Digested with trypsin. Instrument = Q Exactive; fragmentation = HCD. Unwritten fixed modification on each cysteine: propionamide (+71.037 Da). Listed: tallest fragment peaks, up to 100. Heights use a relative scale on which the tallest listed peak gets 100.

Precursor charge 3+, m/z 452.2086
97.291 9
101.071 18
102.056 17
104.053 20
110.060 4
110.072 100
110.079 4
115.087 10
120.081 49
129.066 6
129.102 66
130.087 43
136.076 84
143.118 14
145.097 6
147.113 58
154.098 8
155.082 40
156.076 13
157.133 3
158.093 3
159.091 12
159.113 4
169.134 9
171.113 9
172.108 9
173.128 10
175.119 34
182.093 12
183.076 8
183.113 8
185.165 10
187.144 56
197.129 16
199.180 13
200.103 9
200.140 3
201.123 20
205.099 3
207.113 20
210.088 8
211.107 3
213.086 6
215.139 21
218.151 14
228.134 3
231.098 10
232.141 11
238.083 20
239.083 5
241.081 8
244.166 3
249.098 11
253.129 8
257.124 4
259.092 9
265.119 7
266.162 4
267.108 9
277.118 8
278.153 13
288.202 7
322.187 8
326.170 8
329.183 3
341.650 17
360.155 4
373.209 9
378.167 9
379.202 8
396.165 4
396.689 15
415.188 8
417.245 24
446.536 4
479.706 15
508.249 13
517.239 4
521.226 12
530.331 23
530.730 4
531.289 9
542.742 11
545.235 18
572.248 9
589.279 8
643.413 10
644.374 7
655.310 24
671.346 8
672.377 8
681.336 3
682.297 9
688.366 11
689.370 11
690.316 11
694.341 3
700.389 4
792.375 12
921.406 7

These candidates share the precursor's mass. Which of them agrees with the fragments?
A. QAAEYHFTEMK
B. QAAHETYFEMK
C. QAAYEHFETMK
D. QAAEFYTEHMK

C - QAAYEHFETMK.

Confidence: secure
Marked peaks: 101.07 a1, 102.06 imm. E, 104.05 imm. M, 110.07 imm. H, 120.08 imm. F, 129.10 y1-H2O, 130.09 y1-NH3, 136.08 imm. Y, 147.11 y1, 172.11 a2, 182.09 b2-H2O, 183.08 b2-NH3, 200.10 b2, 213.09 internal-ET-H2O, 231.10 internal-ET, 249.10 internal-EH-H2O, 253.13 b3-H2O, 267.11 internal-EH, 277.12 internal-FE, 278.15 y2, 341.65 b6-H2O^2, 360.16 internal-FET-H2O, 378.17 internal-FET, 379.20 y3, 396.69 y6^2, 415.19 b7-H2O^2, 446.54 precursor-NH3^3, 479.71 b8-H2O^2, 508.25 y4, 530.73 b9-NH3^2, 542.74 y8^2, 545.24 b5-H2O, 655.31 y5, 682.30 b6-H2O, 792.38 y6, 921.41 y7